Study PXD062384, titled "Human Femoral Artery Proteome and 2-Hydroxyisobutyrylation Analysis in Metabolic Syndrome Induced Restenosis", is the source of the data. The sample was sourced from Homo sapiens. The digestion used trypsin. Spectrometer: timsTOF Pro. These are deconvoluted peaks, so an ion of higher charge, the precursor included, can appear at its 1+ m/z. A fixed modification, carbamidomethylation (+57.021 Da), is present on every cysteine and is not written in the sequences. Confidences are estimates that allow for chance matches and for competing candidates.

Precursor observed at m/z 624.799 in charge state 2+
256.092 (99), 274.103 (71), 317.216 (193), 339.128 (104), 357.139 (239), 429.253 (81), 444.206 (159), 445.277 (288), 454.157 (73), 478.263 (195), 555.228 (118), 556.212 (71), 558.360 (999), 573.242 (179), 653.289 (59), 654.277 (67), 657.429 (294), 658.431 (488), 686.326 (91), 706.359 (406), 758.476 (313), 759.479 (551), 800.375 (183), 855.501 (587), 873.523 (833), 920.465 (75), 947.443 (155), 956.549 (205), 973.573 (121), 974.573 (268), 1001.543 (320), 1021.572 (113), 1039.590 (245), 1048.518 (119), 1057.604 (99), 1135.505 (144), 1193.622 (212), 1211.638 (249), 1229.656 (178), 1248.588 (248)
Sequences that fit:
#1 LGMFNIQ(+0.98)HCK	0.90
Formula: C54H85N15O15S2; Bond coverage: 6 of 9; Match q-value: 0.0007; Taxon: Homo sapiens; Precursor neutral mass: 1247.583 Da; Order not shown by the fragments: G2-M3, H8-K10
Explained peaks:
  1248.588 precursor
  800.375 y6
  573.242 y4
  444.206 y3
  947.443 y7
  1135.505 y9
  686.326 y5
  556.212 y4-NH3